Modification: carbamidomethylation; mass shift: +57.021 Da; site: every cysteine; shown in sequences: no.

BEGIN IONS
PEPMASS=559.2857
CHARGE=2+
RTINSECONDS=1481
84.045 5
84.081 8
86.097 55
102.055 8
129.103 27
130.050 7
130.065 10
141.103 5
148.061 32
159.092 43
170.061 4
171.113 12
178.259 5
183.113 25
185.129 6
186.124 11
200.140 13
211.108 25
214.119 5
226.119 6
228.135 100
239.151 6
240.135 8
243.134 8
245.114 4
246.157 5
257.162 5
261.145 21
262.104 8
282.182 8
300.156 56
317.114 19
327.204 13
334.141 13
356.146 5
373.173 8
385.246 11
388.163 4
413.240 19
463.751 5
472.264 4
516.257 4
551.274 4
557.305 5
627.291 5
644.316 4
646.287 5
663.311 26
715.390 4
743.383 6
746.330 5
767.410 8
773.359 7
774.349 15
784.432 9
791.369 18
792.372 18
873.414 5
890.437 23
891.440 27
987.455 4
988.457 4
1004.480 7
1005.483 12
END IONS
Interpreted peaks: 148.061 y(1)+; 334.141 y(2)+; 663.311 y(5)+; 791.369 y(6)+; 890.437 y(7)+; 1004.480 y(8)+; 228.135 b(2)+; 327.204 b(3)+; 784.432 b(7)+; 130.050 y(1)-H2O+; 646.287 y(5)-NH3+; 773.359 y(6)-H2O+; 774.349 y(6)-NH3+; 873.414 y(7)-NH3+; 987.455 y(8)-NH3+; 211.108 b(2)-NH3+; 767.410 b(7)-NH3+; 200.140 a(2)+; 186.124 int NV-CO; 214.119 int NV; 257.162 int QK; 388.163 int SNW; 516.257 int KSNW; 84.045 imm(E-H2O); 84.081 imm(K-NH3); 86.097 imm(L/I); 102.055 imm(E); 159.092 imm(W); 792.372 y(6)+ isotope; 988.457 y(8)-NH3+ isotope
ID: LNVQKSNWE, probability 99%
Formula: C49H76N14O16
Calculated mass: 1116.5564 Da
Error: +0.4 ppm
Explained intensity: 58%
Cleavages seen: 6 of 8
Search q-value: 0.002
Precursor neutral mass: 1116.557 Da
Specificity: one end was not made by the enzyme

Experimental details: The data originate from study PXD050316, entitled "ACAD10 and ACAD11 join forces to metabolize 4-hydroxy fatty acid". In terms of species, the sample is from Homo sapiens. The protease used was Glu-C. The instrument in this experiment was Orbitrap Fusion Lumos; ions were fragmented by HCD.